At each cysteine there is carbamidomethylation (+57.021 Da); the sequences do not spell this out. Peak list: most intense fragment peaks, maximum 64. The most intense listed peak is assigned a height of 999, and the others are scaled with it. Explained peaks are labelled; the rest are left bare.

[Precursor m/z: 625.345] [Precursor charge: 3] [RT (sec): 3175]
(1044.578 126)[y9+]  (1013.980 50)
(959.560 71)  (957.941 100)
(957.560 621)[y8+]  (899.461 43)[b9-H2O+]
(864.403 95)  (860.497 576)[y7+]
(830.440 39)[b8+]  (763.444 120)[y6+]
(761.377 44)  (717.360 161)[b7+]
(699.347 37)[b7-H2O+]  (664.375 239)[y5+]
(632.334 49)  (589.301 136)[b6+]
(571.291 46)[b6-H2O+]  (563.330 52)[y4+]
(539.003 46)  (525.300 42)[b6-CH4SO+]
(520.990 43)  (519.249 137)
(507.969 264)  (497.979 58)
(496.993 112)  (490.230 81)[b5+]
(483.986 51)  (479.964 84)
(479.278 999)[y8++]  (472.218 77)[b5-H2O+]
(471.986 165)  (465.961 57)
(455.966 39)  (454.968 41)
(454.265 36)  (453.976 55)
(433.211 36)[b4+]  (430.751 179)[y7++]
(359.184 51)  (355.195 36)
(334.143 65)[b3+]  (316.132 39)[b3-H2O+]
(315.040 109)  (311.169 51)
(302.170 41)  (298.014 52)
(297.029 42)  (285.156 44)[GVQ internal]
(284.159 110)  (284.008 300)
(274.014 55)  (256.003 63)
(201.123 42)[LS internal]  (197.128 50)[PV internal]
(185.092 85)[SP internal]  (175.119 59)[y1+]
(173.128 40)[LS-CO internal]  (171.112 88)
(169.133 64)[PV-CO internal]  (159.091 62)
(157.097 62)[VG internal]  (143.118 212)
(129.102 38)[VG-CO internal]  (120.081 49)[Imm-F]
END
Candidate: VSM[+15.9949]VGVQLSPPVTFQLR
Estimated confidence: 99%
Mods: oxidation on M3; Intensity explained: 60%; Species: Homo sapiens; Residues whose order the peaks leave open: V1-M3, F14-L16

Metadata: Taxon: Homo sapiens. Fragmentation was carried out by HCD.